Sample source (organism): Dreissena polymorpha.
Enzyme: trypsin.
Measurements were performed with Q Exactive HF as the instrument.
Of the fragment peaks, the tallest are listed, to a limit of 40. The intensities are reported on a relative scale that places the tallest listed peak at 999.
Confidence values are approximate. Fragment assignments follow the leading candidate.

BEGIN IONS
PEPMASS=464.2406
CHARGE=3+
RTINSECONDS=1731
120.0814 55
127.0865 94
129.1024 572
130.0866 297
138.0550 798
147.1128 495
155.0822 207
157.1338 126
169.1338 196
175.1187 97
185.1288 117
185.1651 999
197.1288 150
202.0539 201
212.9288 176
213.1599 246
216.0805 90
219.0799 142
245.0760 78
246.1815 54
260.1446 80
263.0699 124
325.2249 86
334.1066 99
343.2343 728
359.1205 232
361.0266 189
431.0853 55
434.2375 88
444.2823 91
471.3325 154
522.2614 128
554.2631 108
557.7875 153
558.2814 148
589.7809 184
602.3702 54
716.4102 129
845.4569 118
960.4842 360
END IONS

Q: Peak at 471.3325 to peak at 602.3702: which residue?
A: The spacing of 131.0377 matches methionine (M), whose residue mass is 131.0405.

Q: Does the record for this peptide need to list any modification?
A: Yes. The peptide carries the following: oxidation on M4.

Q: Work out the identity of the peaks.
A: {"y1": 147.11, "y2": 246.18, "y3": 343.23, "y4": 471.33, "y5": 602.37, "y6": 716.41, "y7": 845.46, "y8": 960.48, "y9^2": 554.26, "y10^2": 589.78, "b2": 213.16, "y1-H2O": 129.10, "y1-NH3": 130.09, "y3-H2O": 325.22, "y9-CH4SO^2": 522.26, "a2": 185.17, "int(LA-CO)": 157.13, "int(PV-CO)": 169.13, "int(LA)": 185.13, "int(PV)": 197.13, "int(AM(ox))": 219.08, "int(DE)": 245.08, "int(MK)": 260.14, "int(M(ox)D)": 263.07, "int(AM(ox)D)": 334.11, "int(DEN)": 359.12}

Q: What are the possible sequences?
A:
1. VLAM(ox)DENMKPVK 99%

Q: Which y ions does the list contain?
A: y1, y2, y3, y4, y5, y6, y7, y8, y9 and y10.

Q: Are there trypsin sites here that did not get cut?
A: No, none.